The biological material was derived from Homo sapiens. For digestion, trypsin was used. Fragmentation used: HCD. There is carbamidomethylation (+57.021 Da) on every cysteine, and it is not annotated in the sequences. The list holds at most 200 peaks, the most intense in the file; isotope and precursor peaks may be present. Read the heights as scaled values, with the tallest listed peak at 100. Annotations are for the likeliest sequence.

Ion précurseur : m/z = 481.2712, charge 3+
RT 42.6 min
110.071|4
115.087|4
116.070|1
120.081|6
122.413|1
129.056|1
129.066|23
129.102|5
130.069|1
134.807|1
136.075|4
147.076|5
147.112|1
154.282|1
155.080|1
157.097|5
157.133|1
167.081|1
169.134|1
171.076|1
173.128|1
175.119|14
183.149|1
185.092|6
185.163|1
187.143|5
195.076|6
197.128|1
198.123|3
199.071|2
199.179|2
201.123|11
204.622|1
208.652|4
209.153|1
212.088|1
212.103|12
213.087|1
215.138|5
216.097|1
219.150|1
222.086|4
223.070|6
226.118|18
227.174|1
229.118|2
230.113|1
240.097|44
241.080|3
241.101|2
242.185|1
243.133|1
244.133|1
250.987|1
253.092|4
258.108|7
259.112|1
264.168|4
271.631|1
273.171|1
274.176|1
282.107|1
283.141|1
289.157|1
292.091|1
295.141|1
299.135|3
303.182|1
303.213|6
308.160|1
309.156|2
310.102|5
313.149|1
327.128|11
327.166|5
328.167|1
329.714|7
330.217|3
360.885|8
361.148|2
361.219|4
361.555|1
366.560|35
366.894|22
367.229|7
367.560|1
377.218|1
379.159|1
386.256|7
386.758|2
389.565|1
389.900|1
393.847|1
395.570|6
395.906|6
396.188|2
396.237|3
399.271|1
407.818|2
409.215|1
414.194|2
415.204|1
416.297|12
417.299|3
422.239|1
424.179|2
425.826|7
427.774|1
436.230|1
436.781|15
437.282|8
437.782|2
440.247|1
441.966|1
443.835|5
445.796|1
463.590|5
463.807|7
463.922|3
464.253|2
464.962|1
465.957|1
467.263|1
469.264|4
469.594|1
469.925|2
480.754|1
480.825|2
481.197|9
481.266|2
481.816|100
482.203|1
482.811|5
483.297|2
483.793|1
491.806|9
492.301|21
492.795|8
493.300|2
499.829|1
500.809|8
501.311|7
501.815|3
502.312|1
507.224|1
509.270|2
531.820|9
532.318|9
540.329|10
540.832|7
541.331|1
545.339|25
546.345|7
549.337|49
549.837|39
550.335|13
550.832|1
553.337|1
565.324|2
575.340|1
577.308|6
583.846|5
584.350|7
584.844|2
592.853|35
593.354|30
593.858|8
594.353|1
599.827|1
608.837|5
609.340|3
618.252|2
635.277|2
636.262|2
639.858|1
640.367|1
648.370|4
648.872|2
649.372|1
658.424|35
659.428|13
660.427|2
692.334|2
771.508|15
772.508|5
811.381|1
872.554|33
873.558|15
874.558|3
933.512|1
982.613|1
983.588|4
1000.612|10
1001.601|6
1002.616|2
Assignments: 175.12 y1; 303.21 y2; 416.30 y3; 208.65 y3++; 545.34 y4; 273.17 y4++; 658.42 y5; 329.71 y5++; 771.51 y6; 386.26 y6++; 872.55 y7; 436.78 y7++; 1000.61 y8; 500.81 y8++; 549.34 y9++; 366.56 y9+++; 592.85 y10++; 395.57 y10+++; 258.11 b2; 399.27 y3-NH3; 264.17 y4-H2O++; 427.77 y7-H2O++; 983.59 y8-NH3; 491.81 y8-H2O++; 492.30 y8-NH3++; 540.33 y9-H2O++; 583.85 y10-H2O++; 648.37 y11-NH3++; 240.10 b2-H2O; 241.08 b2-NH3; 327.13 b3-H2O; 424.18 b4-H2O; 230.11 a2; 157.10 int(SP-CO); 167.08 int(SP-H2O); 185.09 int(SP); 187.14 int(TL-CO); 197.13 int(TL-H2O); 198.12 int(PQ-CO); 199.18 int(LL-CO); 215.14 int(TL); 216.10 int(QS); 226.12 int(PQ); 227.17 int(LL); 242.19 int(LK); 243.13 int(LE); 295.14 int(QSP-H2O); 309.16 int(PQT-H2O); 313.15 int(QSP); 327.17 int(PQT); 414.19 int(SPQT); 440.25 int(PQTL); 553.34 int(PQTLL); 209.15 y3++ 13C; 241.10 b2-H2O 13C; 259.11 b2 13C; 328.17 int(PQT) 13C; 330.22 y5++ 13C; 366.89 y9+++ 13C; 367.23 y9+++ 13C2; 367.56 y9+++ 13C3; 386.76 y6++ 13C; 395.91 y10+++ 13C; 396.24 y10+++ 13C2; 417.30 y3 13C; 437.28 y7++ 13C; 437.78 y7++ 13C2; 501.31 y8++ 13C; 501.82 y8++ 13C2; 502.31 y8++ 13C3; 540.83 y9-H2O++ 13C; 541.33 y9-H2O++ 13C2; 546.35 y4 13C; 549.84 y9++ 13C; 550.34 y9++ 13C2; 584.35 y10-H2O++ 13C; 593.35 y10++ 13C; 593.86 y10++ 13C2; 648.87 y11-NH3++ 13C; 649.37 y11-NH3++ 13C2; 659.43 y5 13C; 660.43 y5 13C2; 772.51 y6 13C; 873.56 y7 13C; 874.56 y7 13C2
Candidate sequences:
1. EQSPQTLLELKR [99%]
Error: -1.3 ppm
Share of listed intensity explained: 65%
From protein: Protein phosphatase 1 regulatory inhibitor subunit 16B (PPP1R16B, Q96T49)
Order not fixed by the main ion series: E1-Q2